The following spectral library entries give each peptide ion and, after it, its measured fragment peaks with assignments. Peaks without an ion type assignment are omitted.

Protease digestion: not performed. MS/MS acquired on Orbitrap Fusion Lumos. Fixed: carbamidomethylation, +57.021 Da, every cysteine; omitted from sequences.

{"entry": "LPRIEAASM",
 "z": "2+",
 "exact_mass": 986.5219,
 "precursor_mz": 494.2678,
 "data": [[102.055,2,"immonium E"],[104.053,8,"immonium M"],[143.081,4,"internal AA"],[150.058,47,"y1"],[159.076,3,"internal AS"],[183.149,1,"a2"],[219.079,5,"y2-18"],[237.090,45,"y2"],[243.133,1,"internal IE"],[290.116,3,"y3-18"],[350.217,1,"b3-17"],[367.245,3,"b3"],[480.327,1,"b4"],[496.285,3,"internal PRIE"],[567.322,6,"internal PRIEA"],[581.374,2,"a5"],[609.370,24,"b5"],[638.360,11,"internal PRIEAA"],[652.412,9,"a6"],[680.407,51,"b6"],[723.449,57,"a7"],[751.444,100,"b7"],[759.378,1,"y7-18"],[777.392,3,"y7"],[810.481,23,"a8"],[820.465,22,"b8-18"],[838.476,60,"b8"],[856.426,13,"y8-18"],[874.442,16,"y8"]]}
Estimated confidence: 99%

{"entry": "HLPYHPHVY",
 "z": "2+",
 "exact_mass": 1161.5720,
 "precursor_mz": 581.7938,
 "data": [[110.071,27,"immonium H"],[136.075,9,"immonium Y"],[182.081,6,"y1"],[209.139,2,"internal HV-28"],[223.155,63,"a2"],[235.118,19,"internal HP"],[237.134,4,"internal HV"],[251.149,69,"b2"],[334.186,5,"internal PHV"],[398.181,9,"internal PYH"],[418.204,6,"y3"],[456.723,3,"y7^2"],[491.255,4,"b8^2"],[511.264,2,"b4"],[513.262,2,"y8^2"],[515.259,41,"y4"],[632.294,8,"internal PYHPH"],[648.325,6,"b5"],[652.319,6,"y5"],[731.364,17,"internal PYHPHV"],[854.435,12,"a7"],[882.433,17,"b7"],[912.434,100,"y7"],[1025.514,10,"y8"]]}
Estimated confidence: 99%

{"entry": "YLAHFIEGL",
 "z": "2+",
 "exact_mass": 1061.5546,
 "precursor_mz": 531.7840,
 "data": [[102.055,7,"immonium E"],[110.071,12,"immonium H"],[120.080,24,"immonium F"],[132.102,76,"y1"],[136.075,67,"immonium Y"],[169.060,4,"internal EG-18"],[171.112,6,"y2-18"],[181.108,3,"internal AH-28"],[187.071,4,"internal EG"],[189.123,81,"y2"],[209.103,12,"internal AH"],[215.139,8,"internal IE-28"],[233.164,9,"internal FI-28"],[243.134,6,"internal IE"],[249.159,40,"a2"],[261.159,5,"internal FI"],[277.153,10,"b2"],[285.133,10,"internal HF"],[300.154,19,"y3-18"],[316.662,4,"b5^2"],[318.165,6,"y3"],[322.186,7,"internal LAH"],[356.171,28,"internal AHF"],[390.201,3,"internal FIE"],[398.218,4,"internal HFI"],[457.254,19,"a4"],[469.254,28,"internal LAHF"],[485.249,38,"b4"],[527.259,13,"internal HFIE"],[604.323,39,"a5"],[632.318,100,"b5"],[717.408,52,"a6"],[745.402,67,"b6"],[768.403,17,"y7-18"],[786.412,26,"y7"],[846.450,9,"a7"],[874.443,72,"b7"],[881.486,5,"y8-18"],[899.495,14,"y8"],[903.471,4,"a8"],[913.448,4,"b8-18"],[931.462,45,"b8"]]}
Estimated confidence: 99%

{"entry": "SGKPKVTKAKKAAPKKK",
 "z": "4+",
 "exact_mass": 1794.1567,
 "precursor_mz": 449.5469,
 "data": [[129.102,70,"y1-18"],[130.086,3,"y1-17"],[145.060,2,"b2"],[147.112,6,"y1"],[257.195,4,"y2-18"],[275.207,5,"y2"],[299.188,2,"b6^2"],[325.223,2,"internal PKV"],[354.249,3,"internal KPK"],[432.608,2,"b13^3"],[441.302,2,"y8-17^2"],[445.293,3,"prec-17^4"],[485.328,3,"y9^2"],[500.355,19,"y4"],[507.658,4,"b15^3"],[549.379,4,"y10^2"],[571.391,4,"y5"],[642.427,8,"y6"],[770.522,5,"y7"],[1153.731,10,"b11"],[1198.798,15,"y11"],[1297.864,15,"y12"],[1523.010,27,"y14"],[1795.154,100,"prec"]]}
Estimated confidence: 99%

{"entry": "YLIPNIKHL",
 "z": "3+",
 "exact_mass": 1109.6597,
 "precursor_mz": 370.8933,
 "data": [[110.071,6,"immonium H"],[132.102,4,"y1"],[136.075,100,"immonium Y"],[184.108,2,"internal PN-28"],[199.180,24,"internal LI-28"],[200.139,1,"internal NI-28"],[212.102,18,"internal PN"],[227.175,4,"internal LI"],[228.134,1,"internal NI"],[242.185,3,"internal IK"],[249.159,19,"a2"],[251.149,3,"y2-18"],[266.160,2,"internal KH"],[269.160,28,"y2"],[277.154,7,"b2"],[325.186,12,"internal IPN"],[379.243,1,"y3-18"],[397.254,9,"y3"],[417.762,2,"y7^2"],[453.280,9,"internal PNIK"],[493.288,1,"internal NIKH"],[510.338,7,"y4"],[590.340,6,"internal PNIKH"],[607.355,2,"y5-17"],[624.381,18,"y5"],[721.433,93,"y6"]]}
Estimated confidence: 99%